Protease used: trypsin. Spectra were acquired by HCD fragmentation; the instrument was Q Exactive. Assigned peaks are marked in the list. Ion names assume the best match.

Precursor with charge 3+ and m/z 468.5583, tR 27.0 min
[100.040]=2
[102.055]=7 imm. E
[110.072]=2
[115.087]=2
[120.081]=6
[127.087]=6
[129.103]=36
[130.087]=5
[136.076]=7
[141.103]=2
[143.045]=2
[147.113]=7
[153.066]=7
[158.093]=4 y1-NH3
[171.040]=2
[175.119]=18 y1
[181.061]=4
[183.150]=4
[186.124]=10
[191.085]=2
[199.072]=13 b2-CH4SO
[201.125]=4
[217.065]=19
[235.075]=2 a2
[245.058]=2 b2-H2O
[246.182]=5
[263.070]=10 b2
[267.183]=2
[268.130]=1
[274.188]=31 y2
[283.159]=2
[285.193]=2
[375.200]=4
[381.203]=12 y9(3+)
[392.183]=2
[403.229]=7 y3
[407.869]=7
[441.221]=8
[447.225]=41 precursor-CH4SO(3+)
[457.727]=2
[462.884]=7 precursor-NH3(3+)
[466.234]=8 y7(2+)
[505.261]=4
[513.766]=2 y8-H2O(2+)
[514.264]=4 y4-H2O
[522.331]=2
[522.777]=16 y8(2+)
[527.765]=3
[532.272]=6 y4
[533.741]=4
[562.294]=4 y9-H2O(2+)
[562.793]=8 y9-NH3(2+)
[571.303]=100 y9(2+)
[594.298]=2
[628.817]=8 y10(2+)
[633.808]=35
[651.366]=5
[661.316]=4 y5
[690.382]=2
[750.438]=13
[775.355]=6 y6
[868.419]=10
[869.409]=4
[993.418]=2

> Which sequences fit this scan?
M[Oxidation]DPLRNEEEVR
Confidence: firm
Other candidates: none found